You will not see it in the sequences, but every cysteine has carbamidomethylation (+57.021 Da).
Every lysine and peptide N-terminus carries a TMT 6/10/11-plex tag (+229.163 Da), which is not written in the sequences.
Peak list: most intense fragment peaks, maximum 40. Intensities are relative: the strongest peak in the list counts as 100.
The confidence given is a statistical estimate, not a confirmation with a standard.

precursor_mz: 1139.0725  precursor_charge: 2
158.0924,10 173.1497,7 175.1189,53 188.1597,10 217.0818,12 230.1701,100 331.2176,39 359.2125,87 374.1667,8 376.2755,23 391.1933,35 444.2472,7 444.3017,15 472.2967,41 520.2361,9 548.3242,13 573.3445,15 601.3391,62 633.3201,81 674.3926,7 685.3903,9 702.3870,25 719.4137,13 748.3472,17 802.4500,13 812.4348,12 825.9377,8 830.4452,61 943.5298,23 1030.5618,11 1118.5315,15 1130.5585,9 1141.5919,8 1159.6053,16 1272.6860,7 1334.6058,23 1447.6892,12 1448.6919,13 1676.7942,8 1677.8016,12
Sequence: ELETQISELQEDLESER (high, 99%)
Calculated mass: 2276.1223 Da; Error: +3.6 ppm; Matched intensity: 90%; Backbone bonds with an ion: 14 of 16; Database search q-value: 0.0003; Source protein: Myosin-9 (Myh9, Q8VDD5); Protein's organism: Mus musculus; Precursor neutral mass: 2276.130 Da
What each peak is: 230.1701 [whole tag], 359.2125 [b(1)], 633.3201 [y(5)], 601.3391 [b(3)], 830.4452 [b(5)], 175.1189 [y(1)], 472.2967 [b(2)], 331.2176 [a(1)], 391.1933 [y(3)], 702.3870 [b(4)], 943.5298 [b(6)], 1334.6058 [y(11)], 748.3472 [y(6)], 1159.6053 [b(8)], 1118.5315 [y(9)], 573.3445 [a(3)], 444.3017 [a(2)], 802.4500 [a(5)], 1448.6919 [y(12) iso1], 1447.6892 [y(12)], 1677.8016 [y(14) iso1], 812.4348 [b(5)-H2O], 217.0818 [SE internal], 1030.5618 [b(7)], 158.0924 [y(1)-NH3], 520.2361 [y(4)], 1130.5585 [p-NH3^2], 1676.7942 [y(14)], 374.1667 [y(3)-NH3], 1141.5919 [b(8)-H2O], 674.3926 [a(4)], 1272.6860 [b(9)]

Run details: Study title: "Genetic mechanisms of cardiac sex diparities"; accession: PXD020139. Organism: Mus musculus. The study examines sex differences in mouse heart proteomes across the genetically diverse Collaborative Cross founder strains, in four core genotypes mice separating hormonal from chromosomal effects, and in embryonic day 9.5 hearts. Adult hearts were quantified with TMT 10-plex sets mixing sexes and strains or genotypes; embryonic hearts were analysed label-free. Conditions of this sample: material: heart; mixed conditions: sexes and strains or genotypes in one TMT set; fraction: 3. Proteolytic enzyme: trypsin. The instrument in this experiment was Q Exactive HF; ions were fragmented by HCD.